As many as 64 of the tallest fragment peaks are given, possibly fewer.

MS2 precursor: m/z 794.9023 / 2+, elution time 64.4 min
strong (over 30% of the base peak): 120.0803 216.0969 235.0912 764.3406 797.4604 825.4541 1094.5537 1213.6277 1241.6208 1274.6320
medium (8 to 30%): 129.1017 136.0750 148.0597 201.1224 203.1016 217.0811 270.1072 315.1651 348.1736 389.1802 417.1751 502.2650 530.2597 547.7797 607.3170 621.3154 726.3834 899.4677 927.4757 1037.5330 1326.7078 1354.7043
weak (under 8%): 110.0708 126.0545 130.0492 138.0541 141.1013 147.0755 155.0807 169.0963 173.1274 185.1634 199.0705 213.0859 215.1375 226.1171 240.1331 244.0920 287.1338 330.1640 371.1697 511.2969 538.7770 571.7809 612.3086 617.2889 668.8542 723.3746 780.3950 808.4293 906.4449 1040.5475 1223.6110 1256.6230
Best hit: TNVPRASVPDGFLSE (near certain)
PTMs: none
Molecular formula: C69H109N19O24
Theoretical neutral mass: 1587.7893 Da
Precursor error: +0.5 ppm
Share of listed intensity explained: 80%
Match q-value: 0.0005
Protein match: Macrophage migration inhibitory factor (MIF, P14174)
Organism: Homo sapiens
Measured neutral mass: 1587.790 Da
Explained peaks: 825.4541 is b8, 1241.6208 is b12, 1094.5537 is b11, 797.4604 is a8, 235.0912 is y2, 120.0803 is imm. F, 216.0969 is b2, 1213.6277 is a12, 1274.6320 is y12, 764.3406 is y7, 1354.7043 is b13, 1037.5330 is b10, 1326.7078 is a13, 417.1751 is PDGF internal, 270.1072 is PDG internal, 148.0597 is y1, 201.1224 is LS internal, 530.2597 is PDGFL internal, 621.3154 is b12(2+), 547.7797 is b11(2+), 217.0811 is y2-H2O, 726.3834 is b7, 315.1651 is b3, 348.1736 is y3, 330.1640 is y3-H2O, 130.0492 is y1-H2O, 173.1274 is LS-CO internal, 213.0859 is PD internal, 612.3086 is b12-H2O(2+), 511.2969 is PRASV internal, 1256.6230 is y12-H2O, 199.0705 is b2-NH3, 808.4293 is b8-NH3, 1223.6110 is b12-H2O, 617.2889 is PDGFLS internal, 538.7770 is b11-H2O(2+), 668.8542 is b13-H2O(2+)

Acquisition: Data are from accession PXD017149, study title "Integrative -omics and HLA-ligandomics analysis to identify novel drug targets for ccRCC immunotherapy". The sample originates from Homo sapiens. HLA class I (W6/32) and class II (Tü39, L243) peptide complexes immunoaffinity purified from tissue; peptides analysed by reversed-phase nanoLC-MS/MS on LTQ Orbitrap, five technical replicates per sample; Proteome Discoverer search, unspecific cleavage, 5% FDR. Protease digestion: not performed. Data were collected with HCD fragmentation on LTQ Orbitrap.